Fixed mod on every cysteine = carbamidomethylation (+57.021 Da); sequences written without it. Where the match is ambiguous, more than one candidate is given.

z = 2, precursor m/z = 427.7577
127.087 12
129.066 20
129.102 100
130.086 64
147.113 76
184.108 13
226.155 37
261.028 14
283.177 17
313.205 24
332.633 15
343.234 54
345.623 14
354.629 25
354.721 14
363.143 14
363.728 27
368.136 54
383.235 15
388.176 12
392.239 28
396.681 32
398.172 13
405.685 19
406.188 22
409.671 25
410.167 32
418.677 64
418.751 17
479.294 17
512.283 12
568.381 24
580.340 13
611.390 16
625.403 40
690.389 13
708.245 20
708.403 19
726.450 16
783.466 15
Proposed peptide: AGTGPKPVK
Estimated confidence: secure
Calculated monoisotopic mass: 853.5022 Da
Mass error: -1.5 ppm
Matched intensity: 59%
Backbone bonds with an ion: 6 of 8
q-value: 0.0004
Residues whose order the peaks leave open: P5-K6, P7-V8
Identified fragments:
| m/z | ion |
|---|---|
| 129.07 | b(2)+ |
| 129.10 | y(1)-H2O+ |
| 130.09 | y(1)-NH3+ |
| 147.11 | y(1)+ |
| 226.16 | int. PK |
| 283.18 | int. GPK |
| 313.21 | y(6)++ |
| 343.23 | y(3)+ |
| 354.72 | y(7)-H2O++ |
| 363.73 | y(7)++ |
| 383.24 | y(8)-H2O++ |
| 392.24 | y(8)++ |
| 418.75 | precursor-H2O++ |
| 512.28 | b(6)+ |
| 568.38 | y(5)+ |
| 625.40 | y(6)+ |
| 690.39 | b(8)-H2O+ |
| 708.40 | b(8)+ |
| 726.45 | y(7)+ |
| 783.47 | y(8)+ |

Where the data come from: The protein sample was treated with trypsin for digestion. The peptides were measured on Q Exactive.